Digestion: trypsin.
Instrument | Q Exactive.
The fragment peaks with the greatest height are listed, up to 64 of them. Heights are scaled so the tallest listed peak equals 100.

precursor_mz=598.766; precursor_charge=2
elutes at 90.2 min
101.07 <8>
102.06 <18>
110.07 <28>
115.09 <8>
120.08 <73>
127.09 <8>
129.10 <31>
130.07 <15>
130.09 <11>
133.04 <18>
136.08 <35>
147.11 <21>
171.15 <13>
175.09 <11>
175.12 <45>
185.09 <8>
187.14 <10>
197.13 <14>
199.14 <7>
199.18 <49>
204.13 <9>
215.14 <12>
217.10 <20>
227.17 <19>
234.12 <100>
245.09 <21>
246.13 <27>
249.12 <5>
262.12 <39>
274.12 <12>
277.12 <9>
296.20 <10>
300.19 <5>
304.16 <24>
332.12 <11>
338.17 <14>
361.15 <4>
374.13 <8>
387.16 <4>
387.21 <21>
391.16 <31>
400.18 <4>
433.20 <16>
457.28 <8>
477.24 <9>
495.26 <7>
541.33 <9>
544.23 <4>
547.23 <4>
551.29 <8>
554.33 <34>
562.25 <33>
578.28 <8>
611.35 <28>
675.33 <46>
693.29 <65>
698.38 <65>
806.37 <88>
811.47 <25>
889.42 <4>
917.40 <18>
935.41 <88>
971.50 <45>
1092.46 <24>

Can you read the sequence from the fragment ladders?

For the precursor at m/z 598.766 in charge state 2+, the neutral mass is 1195.517 Da.

In the y series, reading runs from the C-terminus and begins at water plus a proton (19.018):
y1 175.12: +156.10 = R
y2 304.16: +129.04 = E
y3 433.20: +129.04 = E
y4 562.25: +129.05 = E
y5 693.29: +131.04 = M
y6 806.37: +113.08 = L/I
y7 935.41: +129.04 = E
The last y ion falls 261.11 short of MH+, which corresponds to possibly F + N

The b-ion series, read from the N-terminus, with a start of 1.007 (one proton):
b2 262.12: +261.11 = possibly F + N
b3 391.16: +129.04 = E

From these steps alone: <gap 261.11>ELMEEER. L is written for L/I.

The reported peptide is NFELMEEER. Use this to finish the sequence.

The gap of 261.11 is NF, calculated 261.111.
Whole peptide: calculated 1195.518 Da, measured 1195.517.

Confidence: 99%
Fragment assignments: 234.12 a2; 935.41 y7; 806.37 y6; 120.08 F immonium; 693.29 y5; 175.12 y1; 262.12 b2; 562.25 y4; 391.16 b3; 304.16 y2; 245.09 b2-NH3; 917.40 y7-H2O; 102.06 E immonium; 433.20 y3; 277.12 internal FE; 374.13 b3-NH3; 249.12 internal FE-CO; 544.23 y4-H2O